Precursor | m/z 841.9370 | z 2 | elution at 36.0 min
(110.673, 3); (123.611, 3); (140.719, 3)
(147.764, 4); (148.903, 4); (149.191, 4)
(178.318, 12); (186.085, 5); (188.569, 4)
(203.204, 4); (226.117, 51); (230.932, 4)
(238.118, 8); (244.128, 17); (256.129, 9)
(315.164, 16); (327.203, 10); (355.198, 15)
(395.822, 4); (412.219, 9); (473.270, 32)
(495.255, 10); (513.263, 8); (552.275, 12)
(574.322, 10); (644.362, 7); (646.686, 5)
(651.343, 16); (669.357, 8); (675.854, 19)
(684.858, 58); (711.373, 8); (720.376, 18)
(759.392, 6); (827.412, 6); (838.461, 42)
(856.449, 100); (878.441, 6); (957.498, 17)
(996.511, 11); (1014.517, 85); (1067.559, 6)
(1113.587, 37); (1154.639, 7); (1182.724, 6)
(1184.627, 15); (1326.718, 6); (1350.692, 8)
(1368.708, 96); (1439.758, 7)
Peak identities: 473.270 (y5+), 574.322 (y6+), 759.392 (y9+), 856.449 (y10+), 957.498 (y11+), 1014.517 (y12+), 1113.587 (y13+), 1184.627 (y14+), 1368.708 (y16+), 684.858 (y16++), 1439.758 (y17+), 720.376 (y17++), 244.128 (b3+), 315.164 (b4+), 412.219 (b5+), 669.357 (b8+), 827.412 (b10+), 996.511 (y12-H2O+), 1350.692 (y16-H2O+), 675.854 (y16-H2O++), 711.373 (y17-H2O++), 226.117 (b3-H2O+), 552.275 (b7-H2O+), 651.343 (b8-H2O+), 186.085 (GGA internal), 238.118 (APS-H2O internal), 256.129 (APS internal), 355.198 (SVAP internal), 513.263 (PSAVGT internal)
Sequence: GSVAPSAVGTPGGATPSAAK (99%)
Mods: none | Chemical formula: C71H119N21O26 | Precursor mass error: -2.4 ppm | Explained intensity: 82% | Cleavages seen: 11 of 19 | Taxon: Rhodotorula toruloides | Observed mass: 1681.859 Da | Order not fixed by the main ion series: G1-V3, G12-A14, P16-K20

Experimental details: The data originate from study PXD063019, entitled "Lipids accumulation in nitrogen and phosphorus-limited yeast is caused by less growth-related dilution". Species in the dataset: Yarrowia lipolytica and Rhodotorula toruloides. Experimental condition: strain: IFO0880; material: cells; method: label-free data-dependent acquisition, Orbitrap Fusion Lumos. Proteolysis: trypsin. The fragments were produced by HCD.